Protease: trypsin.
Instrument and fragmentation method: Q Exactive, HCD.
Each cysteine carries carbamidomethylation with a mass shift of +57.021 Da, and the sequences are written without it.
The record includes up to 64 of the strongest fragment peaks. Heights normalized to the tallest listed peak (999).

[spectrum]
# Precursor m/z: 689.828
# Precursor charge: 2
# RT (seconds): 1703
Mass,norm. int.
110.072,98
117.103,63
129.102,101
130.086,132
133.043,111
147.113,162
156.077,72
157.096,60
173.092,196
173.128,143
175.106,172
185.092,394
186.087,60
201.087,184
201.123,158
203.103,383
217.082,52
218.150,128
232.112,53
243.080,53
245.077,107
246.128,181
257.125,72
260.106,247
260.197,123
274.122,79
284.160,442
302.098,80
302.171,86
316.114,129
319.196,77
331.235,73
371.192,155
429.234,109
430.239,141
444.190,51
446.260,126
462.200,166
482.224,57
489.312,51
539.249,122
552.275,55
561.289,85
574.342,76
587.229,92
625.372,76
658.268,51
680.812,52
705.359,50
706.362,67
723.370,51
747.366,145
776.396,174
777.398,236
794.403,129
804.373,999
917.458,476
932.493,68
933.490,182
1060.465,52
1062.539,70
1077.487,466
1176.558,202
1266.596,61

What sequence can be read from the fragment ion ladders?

The neutral mass of the precursor (m/z 689.828, 2+) is 1377.641 Da.

y-ion series, C-terminus onward, starting at 19.018 (water plus a proton):
y1 147.113: +128.095 = K
y2 218.150: +71.037 = A
y3 331.235: +113.085 = L/I
y4 446.260: +115.025 = D
y5 561.289: +115.029 = D
y? 804.373: +243.084 = maybe D + Q, or E + N, or G + W; order not shown
y? 917.458: +113.085 = L/I
y? 1077.487: +160.029 = C(+57.02)
y? 1176.558: +99.071 = V
Step from the last y ion to MH+: 202.09 = maybe A + M, or T + T; order not shown

The b series goes from the N-terminus, and its starting value is a proton (1.007):
b2 203.103: +202.096 = maybe A + M, or T + T; order not shown
b3 302.171: +99.068 = V
b4 462.200: +160.029 = C(+57.02)

What the steps support is {202.096}VCL{243.084}DDLAK; they leave the rest open. Each L may be isoleucine.

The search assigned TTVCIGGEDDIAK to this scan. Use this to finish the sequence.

The gap of 202.096 is TT, calculated 202.095.
The gap of 243.084 is GGE, calculated 243.086.
Peptide mass: 1377.645 Da (calculated).

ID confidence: 0.99
Fragment assignments:
  129.102 y1-H2O
  130.086 y1-NH3
  133.043 C(cam) immonium
  147.113 y1
  175.106 a2
  185.092 b2-H2O
  201.123 y2-NH3
  203.103 b2
  217.082 int. ED-CO
  218.150 y2
  232.112 int. VC-CO
  245.077 int. ED
  246.128 int. CI-CO
  260.106 int. VC
  274.122 int. CI
  284.160 b3-H2O
  302.098 int. GED
  302.171 b3
  331.235 y3
  429.234 y4-NH3
  444.190 b4-H2O
  446.260 y4
  462.200 b4
  539.249 y10++
  561.289 y5
  804.373 y8
  917.458 y9
  1060.465 y10-NH3
  1077.487 y10
  1176.558 y11